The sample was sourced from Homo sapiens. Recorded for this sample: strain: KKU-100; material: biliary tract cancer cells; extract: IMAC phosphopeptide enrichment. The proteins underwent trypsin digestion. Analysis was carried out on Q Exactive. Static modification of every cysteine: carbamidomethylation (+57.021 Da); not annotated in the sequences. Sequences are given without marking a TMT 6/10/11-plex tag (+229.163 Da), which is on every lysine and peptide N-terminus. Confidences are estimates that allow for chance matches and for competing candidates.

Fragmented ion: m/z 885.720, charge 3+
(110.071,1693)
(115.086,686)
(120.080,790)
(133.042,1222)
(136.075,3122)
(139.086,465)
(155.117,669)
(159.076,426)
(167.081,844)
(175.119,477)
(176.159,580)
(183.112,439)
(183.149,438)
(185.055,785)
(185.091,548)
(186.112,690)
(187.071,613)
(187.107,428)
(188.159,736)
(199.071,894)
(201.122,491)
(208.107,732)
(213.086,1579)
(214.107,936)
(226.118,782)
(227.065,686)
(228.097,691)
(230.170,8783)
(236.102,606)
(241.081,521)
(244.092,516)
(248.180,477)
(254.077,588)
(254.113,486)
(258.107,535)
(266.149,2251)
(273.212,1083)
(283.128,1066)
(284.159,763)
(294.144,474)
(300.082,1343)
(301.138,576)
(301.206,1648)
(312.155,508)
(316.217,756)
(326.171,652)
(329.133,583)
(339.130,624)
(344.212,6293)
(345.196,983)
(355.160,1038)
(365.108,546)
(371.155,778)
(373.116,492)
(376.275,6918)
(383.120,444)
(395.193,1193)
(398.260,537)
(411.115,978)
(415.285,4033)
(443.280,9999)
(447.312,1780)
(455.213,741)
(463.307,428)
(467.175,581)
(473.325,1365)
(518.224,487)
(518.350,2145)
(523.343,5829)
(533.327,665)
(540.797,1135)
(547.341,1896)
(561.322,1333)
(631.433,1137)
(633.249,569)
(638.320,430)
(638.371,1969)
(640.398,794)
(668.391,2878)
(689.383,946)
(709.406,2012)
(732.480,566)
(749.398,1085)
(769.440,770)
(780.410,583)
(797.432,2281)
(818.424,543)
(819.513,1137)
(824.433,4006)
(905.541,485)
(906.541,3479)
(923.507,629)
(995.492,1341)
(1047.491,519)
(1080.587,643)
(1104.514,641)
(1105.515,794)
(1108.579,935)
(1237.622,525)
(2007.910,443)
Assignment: NVPQEES(ph)LEDS(ph)DVDADFK
Assignment confidence: 99%
Chemical formula: C101[13C]8H171N23[15N]2O47P2; Theoretical neutral mass: 2654.1444 Da; Source protein: Importin subunit alpha-4 (KPNA3, O00505); Location: 50-67; Observed mass: 2654.138 Da; Order not shown by the fragments: P3-Q4, E6-D12
Peak labels: Imm-F 120.080, tag ion 230.170, a1 316.217, b1 344.212, int PQE 355.160, y1 376.275, a2 415.285, b2 443.280, y2 523.343, y3 638.371, a4 640.398, b4 668.391, y4 709.406, a5 769.440, b5-NH3 780.410, b5 797.432, y5 824.433, y6 923.507, b7-H3PO4 995.492, b8-H3PO4 1108.579, b9-H3PO4 1237.622